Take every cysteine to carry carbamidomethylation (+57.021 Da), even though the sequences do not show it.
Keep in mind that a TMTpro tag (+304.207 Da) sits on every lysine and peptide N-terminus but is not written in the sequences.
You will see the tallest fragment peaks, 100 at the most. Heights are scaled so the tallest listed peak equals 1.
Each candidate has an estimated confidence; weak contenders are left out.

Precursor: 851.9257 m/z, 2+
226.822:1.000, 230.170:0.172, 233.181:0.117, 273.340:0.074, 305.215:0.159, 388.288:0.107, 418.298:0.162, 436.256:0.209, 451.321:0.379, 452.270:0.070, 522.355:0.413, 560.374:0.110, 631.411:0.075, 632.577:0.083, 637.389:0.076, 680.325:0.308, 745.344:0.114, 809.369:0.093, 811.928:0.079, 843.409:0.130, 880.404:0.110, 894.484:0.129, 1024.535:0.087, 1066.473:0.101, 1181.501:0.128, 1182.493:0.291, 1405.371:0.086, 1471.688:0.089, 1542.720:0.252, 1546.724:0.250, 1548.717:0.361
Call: MT[Formyl]DEAGEDAK [90%]
PTMs: formylation on T2; Monoisotopic mass: 1701.8377 Da; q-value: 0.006; Stretches of unproven order: T2-D3, G6-E7
Fragment matches:
305.22: cleaved tag
436.26: b1
451.32: y1
522.36: y2
637.39: y3
680.33: b3
809.37: b4
843.41: precursor-NH3²⁺
880.40: b5
894.48: y6
1066.47: b7
1181.50: b8

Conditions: Protein cleavage by trypsin. The data come from Orbitrap Fusion Lumos.